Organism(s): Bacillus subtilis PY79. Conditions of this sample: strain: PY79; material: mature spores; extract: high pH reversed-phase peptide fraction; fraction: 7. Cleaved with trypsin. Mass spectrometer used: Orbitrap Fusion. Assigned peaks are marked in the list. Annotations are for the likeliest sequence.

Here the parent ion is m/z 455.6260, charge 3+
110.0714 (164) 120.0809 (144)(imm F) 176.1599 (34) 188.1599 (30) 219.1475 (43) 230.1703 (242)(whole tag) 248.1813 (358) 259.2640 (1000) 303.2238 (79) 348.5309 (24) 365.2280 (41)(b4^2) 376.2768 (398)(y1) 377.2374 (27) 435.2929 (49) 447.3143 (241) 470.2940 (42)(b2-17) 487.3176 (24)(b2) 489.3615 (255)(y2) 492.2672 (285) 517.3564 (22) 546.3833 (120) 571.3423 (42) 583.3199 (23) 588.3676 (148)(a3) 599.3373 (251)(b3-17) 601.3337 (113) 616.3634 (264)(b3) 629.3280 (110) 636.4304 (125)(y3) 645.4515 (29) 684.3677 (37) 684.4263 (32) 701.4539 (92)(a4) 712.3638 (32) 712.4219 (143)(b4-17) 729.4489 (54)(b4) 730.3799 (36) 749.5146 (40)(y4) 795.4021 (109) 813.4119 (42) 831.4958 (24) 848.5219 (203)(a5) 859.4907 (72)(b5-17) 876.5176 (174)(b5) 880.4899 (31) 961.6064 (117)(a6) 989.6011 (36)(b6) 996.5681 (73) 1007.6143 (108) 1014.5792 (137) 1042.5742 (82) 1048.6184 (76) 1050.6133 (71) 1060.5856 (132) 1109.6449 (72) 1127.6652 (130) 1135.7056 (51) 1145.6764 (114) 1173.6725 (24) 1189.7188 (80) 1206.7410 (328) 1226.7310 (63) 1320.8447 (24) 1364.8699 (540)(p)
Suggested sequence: [TMT6plex]-RTELFLK[TMT6plex]
Match confidence: 99%
Modified residues: a TMT 6/10/11-plex tag on the N-terminus and a TMT 6/10/11-plex tag on K7
Precursor error: -2.3 ppm
Bond coverage: 5 of 6
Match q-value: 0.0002
Protein: Uncharacterized protein YqhO (yqhO, P54513)
Protein positions: 281-287
Protein's organism: Bacillus subtilis
Order not fixed by the main ion series: R1-T2